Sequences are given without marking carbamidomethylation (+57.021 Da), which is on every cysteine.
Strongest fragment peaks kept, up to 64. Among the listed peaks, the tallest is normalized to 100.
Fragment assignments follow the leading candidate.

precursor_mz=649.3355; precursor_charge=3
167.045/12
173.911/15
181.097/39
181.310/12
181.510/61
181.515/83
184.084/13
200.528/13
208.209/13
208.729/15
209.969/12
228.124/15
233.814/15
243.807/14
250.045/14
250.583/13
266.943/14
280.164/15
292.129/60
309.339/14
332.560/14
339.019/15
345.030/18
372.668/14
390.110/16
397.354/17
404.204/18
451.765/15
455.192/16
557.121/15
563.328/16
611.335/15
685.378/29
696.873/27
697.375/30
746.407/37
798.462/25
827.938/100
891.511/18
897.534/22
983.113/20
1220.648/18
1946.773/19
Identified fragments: b2 = 292.129 | b3 = 455.192 | y5 = 685.378 | y12^2 = 696.873 | y12^2 iso1 = 697.375 | y13^2 = 746.407 | y6 = 798.462 | y14^2 = 827.938 | y7 = 897.534 | y10 = 1220.648
What it could be:
1. YQYVTAGEHVILWNPR (0.90)
Mods: none; Molecular formula: C91H132N24O24; Matched intensity: 37%; Cleavages seen: 7 of 15; Protein: Endonuclease/exonuclease/phosphatase domain-containing protein (CHLRE_07g330900v5, A0A2K3DJY3); Protein positions: 920-935; Species: Chlamydomonas reinhardtii; Residues the ladder does not order: Y1-Q2, T5-A6, G7-H9, L12-R16

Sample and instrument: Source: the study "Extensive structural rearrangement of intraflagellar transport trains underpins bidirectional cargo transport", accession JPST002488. Source species: Chlamydomonas reinhardtii. Recorded for this sample: strain: CC-4422 (dhc1b-3, mt+); genotype: dhc1b-3 temperature-sensitive dynein-2 heavy chain mutant; material: cilia; treatment: 34 °C for 10 hours, in situ DSSO cross-linking; medium: Tris-acetate-phosphate (TAP); extract: DSSO cross-linked peptides, size exclusion chromatography fraction; fraction: SEC B12. Peptides were generated by digestion with trypsin. Source instrument: Orbitrap Eclipse.